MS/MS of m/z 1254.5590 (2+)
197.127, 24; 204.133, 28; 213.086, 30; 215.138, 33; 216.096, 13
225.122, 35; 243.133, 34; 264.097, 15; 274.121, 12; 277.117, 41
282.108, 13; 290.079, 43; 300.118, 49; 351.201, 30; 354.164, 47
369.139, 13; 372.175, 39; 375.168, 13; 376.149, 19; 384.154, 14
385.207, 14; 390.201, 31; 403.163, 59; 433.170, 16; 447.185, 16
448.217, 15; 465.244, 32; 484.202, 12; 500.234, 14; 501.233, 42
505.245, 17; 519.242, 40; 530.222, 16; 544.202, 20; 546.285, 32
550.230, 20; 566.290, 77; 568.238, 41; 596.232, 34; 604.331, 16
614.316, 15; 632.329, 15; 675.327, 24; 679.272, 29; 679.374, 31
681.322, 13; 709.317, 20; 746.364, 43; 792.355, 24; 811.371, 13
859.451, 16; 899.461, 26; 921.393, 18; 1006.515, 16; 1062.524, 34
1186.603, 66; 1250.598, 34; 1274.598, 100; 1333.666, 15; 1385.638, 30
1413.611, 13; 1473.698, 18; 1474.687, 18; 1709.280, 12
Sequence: ETSLSPSDFM[Oxidation]FPM[Oxidation]FIAEGENVK (90%)
Formula: C111H166N24O38S2
Calculated mass: 2507.1236 Da
Precursor error: -8.0 ppm
Share of listed intensity explained: 19%
Species: Flavobacterium johnsoniae
Observed mass: 2507.103 Da
Order taken from the database: E1-F11, P12-M13, G18-K22
Assignments:
546.285 → y5
675.327 → y6
746.364 → y7
859.451 → y8
1006.515 → y9
1250.598 → y11
1186.603 → y11-CH4SO
1333.666 → y12-CH4SO
213.086 → b2-H2O
300.118 → b3-H2O
500.234 → b5-H2O
Likely co-fragmented peptide: EIEFLC[Carbamidomethyl]EIAQPDYGYITNFGK, 2+, precursor 1254.08. Ions: y2 204.133, b2 243.133, y3 351.201, b3 372.175, y4 465.244, b4 519.242, y5 566.290, b5 632.329, y6 679.374, b6 792.355, y8 899.461, b7 921.393, y9 1062.524, y11 1274.598, y13 1473.698

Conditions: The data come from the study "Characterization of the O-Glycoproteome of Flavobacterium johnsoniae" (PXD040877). The sample was taken from Flavobacterium johnsoniae UW101. Sample conditions: strain: UW101; material: soluble fraction; extract: SDS-PAGE gel bands, trypsin digest. Digestion enzyme: trypsin. Spectrometer: Orbitrap Fusion Lumos.